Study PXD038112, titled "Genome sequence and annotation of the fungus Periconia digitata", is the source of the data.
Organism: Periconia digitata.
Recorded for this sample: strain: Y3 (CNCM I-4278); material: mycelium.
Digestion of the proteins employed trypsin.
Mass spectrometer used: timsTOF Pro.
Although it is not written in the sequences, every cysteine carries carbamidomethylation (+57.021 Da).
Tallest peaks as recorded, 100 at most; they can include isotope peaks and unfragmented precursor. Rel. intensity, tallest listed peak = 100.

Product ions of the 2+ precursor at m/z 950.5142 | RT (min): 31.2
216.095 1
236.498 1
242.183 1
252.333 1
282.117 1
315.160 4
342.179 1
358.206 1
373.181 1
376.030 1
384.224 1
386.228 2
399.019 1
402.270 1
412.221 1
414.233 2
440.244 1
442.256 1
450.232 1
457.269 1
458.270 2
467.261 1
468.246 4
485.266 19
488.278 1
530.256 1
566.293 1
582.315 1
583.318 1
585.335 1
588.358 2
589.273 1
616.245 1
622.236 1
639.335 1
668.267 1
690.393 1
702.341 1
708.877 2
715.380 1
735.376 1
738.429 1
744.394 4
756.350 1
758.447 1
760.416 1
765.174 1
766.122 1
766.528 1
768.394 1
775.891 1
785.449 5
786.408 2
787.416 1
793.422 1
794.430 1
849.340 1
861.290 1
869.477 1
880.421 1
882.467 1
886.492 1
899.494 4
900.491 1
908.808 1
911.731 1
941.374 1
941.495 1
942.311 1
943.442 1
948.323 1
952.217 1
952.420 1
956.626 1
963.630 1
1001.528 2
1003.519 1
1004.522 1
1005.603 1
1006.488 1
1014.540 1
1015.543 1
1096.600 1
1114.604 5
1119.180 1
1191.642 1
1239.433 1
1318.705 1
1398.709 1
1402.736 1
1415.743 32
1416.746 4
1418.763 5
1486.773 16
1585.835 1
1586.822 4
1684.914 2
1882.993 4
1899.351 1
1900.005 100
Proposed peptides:
#1 TNVVAPGFIDTPTNAGVVK, 0.99
PTMs: none | Theoretical neutral mass: 1899.0102 Da | Precursor error: +1.9 ppm | Bond coverage: 11 of 18 | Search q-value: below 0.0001 | Protein match: Ketoreductase domain-containing protein (PDIGIT_LOCUS6838, A0A9W4UDM6) | Position in protein: 180-198 | Taxon: Periconia digitata | Order not fixed by the main ion series: T1-N2, P12-A15, G16-K19
Interpreted peaks:
ion	m/z
parent+	1900.01
y14+	1415.74
b5+	485.27
y15+	1486.77
y11+	1114.60
y8+	785.45
b3+	315.16
y14+ M+1	1416.75
b5-NH3+	468.25
b9+	899.49
y17+	1684.91
b4+	414.23
b8+	786.41
y10+	1001.53
internal-PGFID	530.26
b7+	639.34
y9+	886.49
y4+	402.27
y16+	1585.84
parent-H2O++	941.50
b9+ M+1	900.49
y13+	1318.71
b8+ M+1	787.42
b6+	582.32
b8-H2O+	768.39
y15-NH3++	735.38
b9-NH3+	882.47
y9-NH3+	869.48
internal-NVVA	384.22
y14-NH3+	1398.71
b2+	216.10
y11-H2O+	1096.60
b5-H2O+	467.26
b6+ M+1	583.32
y16++	793.42